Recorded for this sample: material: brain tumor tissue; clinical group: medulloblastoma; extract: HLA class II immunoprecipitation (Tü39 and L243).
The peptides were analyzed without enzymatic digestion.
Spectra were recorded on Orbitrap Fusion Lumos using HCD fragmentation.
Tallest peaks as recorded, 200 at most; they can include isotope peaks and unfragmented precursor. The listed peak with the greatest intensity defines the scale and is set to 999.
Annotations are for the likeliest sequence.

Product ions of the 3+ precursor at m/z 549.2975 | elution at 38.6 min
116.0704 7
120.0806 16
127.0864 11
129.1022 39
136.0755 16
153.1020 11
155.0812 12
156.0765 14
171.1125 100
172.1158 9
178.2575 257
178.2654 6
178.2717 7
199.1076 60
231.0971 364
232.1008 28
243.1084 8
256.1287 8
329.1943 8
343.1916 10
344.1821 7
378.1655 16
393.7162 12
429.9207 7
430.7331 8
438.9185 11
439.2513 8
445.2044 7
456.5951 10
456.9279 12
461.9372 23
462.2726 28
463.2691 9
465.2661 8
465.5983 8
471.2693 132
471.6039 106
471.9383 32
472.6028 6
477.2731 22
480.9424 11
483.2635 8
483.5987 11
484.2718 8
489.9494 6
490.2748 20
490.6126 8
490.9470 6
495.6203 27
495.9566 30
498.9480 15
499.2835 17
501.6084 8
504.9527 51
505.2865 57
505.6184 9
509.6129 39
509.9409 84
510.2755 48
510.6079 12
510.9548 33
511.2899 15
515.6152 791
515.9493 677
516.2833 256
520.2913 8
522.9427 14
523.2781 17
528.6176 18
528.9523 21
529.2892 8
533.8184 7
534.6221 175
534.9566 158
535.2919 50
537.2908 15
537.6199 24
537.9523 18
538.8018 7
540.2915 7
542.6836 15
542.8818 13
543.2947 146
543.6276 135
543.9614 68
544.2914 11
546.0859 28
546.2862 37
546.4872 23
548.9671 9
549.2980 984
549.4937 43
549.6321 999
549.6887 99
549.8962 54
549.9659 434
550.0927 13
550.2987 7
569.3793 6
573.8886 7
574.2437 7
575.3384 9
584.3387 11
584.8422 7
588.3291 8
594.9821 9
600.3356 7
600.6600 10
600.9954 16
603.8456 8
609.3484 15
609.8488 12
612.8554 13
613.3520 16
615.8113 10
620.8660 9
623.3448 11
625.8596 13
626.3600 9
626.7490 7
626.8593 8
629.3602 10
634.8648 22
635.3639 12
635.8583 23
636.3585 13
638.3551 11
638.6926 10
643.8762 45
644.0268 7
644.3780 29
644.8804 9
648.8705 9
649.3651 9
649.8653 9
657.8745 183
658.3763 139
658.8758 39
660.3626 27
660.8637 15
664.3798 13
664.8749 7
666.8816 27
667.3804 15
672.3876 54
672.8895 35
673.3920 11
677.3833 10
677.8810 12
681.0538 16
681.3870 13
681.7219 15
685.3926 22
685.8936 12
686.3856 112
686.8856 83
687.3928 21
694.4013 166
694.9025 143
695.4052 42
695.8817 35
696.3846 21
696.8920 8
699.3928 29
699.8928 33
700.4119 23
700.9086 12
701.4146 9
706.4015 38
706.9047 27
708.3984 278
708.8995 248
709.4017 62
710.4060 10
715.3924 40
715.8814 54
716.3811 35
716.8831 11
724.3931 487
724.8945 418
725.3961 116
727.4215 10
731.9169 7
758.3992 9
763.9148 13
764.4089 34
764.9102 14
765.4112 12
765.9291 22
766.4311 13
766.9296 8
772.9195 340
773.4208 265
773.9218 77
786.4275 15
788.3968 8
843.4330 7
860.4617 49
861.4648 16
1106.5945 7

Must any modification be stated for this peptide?
No modification to report.

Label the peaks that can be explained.
231.10 y2 +PD, 378.17 y3 +F, 860.46 y7, 430.73 y7++, 1106.59 y9 +FV, 660.36 y11++ +GR, 695.88 y12++ +A, 724.39 y13++ +G, 483.26 y13+++, 772.92 y14++ +P, 515.62 y14+++, 199.11 b2 +TP, 256.13 b3 +G, 540.29 b6 +AGR, 344.18 b7++ +F, 786.43 b8 +V, 393.72 b8++, 520.29 b10++ +PR, 584.34 b11++ +K, 634.86 b12++ +T, 708.40 b13++ +F, 843.43 y7-NH3, 623.34 y10-NH3++, 715.39 y13-H2O++, 715.88 y13-NH3++, 763.91 y14-H2O++, 764.41 y14-NH3++, 575.34 b11-H2O++, 625.86 b12-H2O++, 699.39 b13-H2O++, 171.11 a2, 543.29 parent-H2O+++, 549.30 parent+++, 127.09 internal-PG-CO, 155.08 internal-PG, 727.42 internal-PRKTFP, 120.08 F immonium, 172.12 a2 iso1, 232.10 y2 iso1, 483.60 y13+++ iso1, 515.95 y14+++ iso1, 516.28 y14+++ iso2, 543.63 parent-H2O+++ iso1, 543.96 parent-H2O+++ iso2, 544.29 parent-H2O+++ iso3, 549.63 parent+++ iso1, 549.97 parent+++ iso2, 550.30 parent+++ iso3, 584.84 b11++ iso1, 626.36 b12-H2O++ iso1, 626.86 b12-H2O++ iso2, 635.36 b12++ iso1, 660.86 y11++ iso1, 696.38 y12++ iso1, 696.89 y12++ iso2, 699.89 b13-H2O++ iso1, 708.90 b13++ iso1, 709.40 b13++ iso2, 716.38 y13-NH3++ iso1, 716.88 y13-NH3++ iso2, 724.89 y13++ iso1, 725.40 y13++ iso2, 764.91 y14-NH3++ iso1, 765.41 y14-NH3++ iso2, 773.42 y14++ iso1, 773.92 y14++ iso2, 861.46 y7 iso1

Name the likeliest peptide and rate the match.
TPGAGRFVPRKTFPD
Estimated confidence: 0.99